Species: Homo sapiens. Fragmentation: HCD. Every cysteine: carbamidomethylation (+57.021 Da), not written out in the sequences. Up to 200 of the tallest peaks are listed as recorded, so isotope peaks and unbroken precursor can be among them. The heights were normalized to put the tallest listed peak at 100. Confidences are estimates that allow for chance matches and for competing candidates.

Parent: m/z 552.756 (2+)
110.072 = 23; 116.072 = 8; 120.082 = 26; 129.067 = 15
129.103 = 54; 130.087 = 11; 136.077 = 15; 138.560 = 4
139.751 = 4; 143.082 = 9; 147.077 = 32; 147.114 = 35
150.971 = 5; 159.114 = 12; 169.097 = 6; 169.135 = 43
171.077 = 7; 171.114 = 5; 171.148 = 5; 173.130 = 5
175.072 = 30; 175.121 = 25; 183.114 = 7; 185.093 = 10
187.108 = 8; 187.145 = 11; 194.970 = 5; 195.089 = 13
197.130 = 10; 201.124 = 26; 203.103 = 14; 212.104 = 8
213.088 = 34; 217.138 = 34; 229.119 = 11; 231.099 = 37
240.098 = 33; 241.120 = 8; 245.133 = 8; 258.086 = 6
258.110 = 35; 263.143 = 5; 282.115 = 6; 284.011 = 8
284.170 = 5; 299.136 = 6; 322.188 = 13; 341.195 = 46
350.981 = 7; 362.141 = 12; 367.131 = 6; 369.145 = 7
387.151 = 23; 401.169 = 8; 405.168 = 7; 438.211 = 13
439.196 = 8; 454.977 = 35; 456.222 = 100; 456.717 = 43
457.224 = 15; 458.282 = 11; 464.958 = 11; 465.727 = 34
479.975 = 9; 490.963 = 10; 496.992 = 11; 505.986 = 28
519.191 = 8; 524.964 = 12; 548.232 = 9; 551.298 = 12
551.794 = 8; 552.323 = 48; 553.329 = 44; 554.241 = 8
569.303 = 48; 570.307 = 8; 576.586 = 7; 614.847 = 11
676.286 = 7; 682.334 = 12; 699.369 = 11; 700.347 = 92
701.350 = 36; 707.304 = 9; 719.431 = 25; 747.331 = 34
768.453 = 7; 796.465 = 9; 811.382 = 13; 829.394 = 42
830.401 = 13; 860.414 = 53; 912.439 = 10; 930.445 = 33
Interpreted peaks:
147.114: y1 +K
284.170: y2 +H
341.195: y3 +G
456.222: y4 +N(deam)
569.303: y5 +I
700.347: y6 +M
829.394: y7 +E
930.445: y8 +T
465.727: y8++
175.072: b2 +SS
405.168: b4 +TE
129.103: y1-H2O
130.087: y1-NH3
438.211: y4-H2O
439.196: y4-NH3
811.382: y7-H2O
912.439: y8-H2O
456.717: y8-H2O++
258.110: b3-H2O
387.151: b4-H2O
147.077: a2
195.089: int GH
201.124: int IN(deam)-CO
203.103: int TE-CO
213.088: int TE-H2O
217.138: int MI-CO
229.119: int IN(deam)
231.099: int TE
245.133: int MI
362.141: int TEM
110.072: Imm-H
457.224: y4 isotope
570.307: y5 isotope
701.350: y6 isotope
830.401: y7 isotope
ID: SSTEMIN(deam)GHK
ID confidence: 99%
Close rivals: nothing close
Modifications: deamidation on N7
Chemical formula: C44H73N13O18S
Share of listed intensity explained: 55%
Cleavages seen: 8 of 9
Protein match: DnaJ homolog subfamily B member 8 (DNAJB8, Q8NHS0)
Species: Homo sapiens